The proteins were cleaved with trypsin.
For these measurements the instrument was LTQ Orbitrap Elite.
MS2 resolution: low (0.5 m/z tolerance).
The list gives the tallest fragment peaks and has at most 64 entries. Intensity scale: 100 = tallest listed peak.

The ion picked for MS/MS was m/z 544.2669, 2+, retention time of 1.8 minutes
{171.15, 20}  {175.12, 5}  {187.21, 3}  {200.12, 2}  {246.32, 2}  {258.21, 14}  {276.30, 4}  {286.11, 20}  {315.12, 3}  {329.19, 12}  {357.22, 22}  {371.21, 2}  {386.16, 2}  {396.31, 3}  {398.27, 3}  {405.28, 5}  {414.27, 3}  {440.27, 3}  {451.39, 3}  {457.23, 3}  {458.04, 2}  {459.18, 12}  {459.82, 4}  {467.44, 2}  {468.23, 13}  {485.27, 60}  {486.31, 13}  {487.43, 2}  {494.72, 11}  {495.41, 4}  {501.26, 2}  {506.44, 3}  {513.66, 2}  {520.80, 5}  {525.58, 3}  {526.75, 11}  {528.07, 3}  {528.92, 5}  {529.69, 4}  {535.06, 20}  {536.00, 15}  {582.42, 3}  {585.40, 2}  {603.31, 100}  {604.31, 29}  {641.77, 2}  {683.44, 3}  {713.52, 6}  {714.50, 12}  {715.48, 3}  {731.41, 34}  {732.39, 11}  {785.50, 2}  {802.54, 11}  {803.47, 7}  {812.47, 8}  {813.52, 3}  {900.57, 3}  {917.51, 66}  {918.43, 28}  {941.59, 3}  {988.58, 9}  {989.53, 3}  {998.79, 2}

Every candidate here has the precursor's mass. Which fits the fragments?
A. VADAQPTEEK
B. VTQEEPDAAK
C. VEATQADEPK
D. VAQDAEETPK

A fits best.

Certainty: almost certain, 99%
Peak assignments: 276.30 is y2, 405.28 is y3, 603.31 is y5, 731.41 is y6, 802.54 is y7, 917.51 is y8, 459.18 is y8 2+, 988.58 is y9, 494.72 is y9 2+, 171.15 is b2, 286.11 is b3, 357.22 is b4, 485.27 is b5, 582.42 is b6, 683.44 is b7, 812.47 is b8, 941.59 is b9, 585.40 is y5-H2O, 785.50 is y7-NH3, 468.23 is b5-NH3, 329.19 is a4, 258.21 is a3 or y2-H2O, 535.06 is prec-H2O 2+, 486.31 is b5 iso1, 604.31 is y5 iso1, 732.39 is y6 iso1, 803.47 is y7 iso1, 813.52 is b8 iso1, 918.43 is y8 iso1, 989.53 is y9 iso1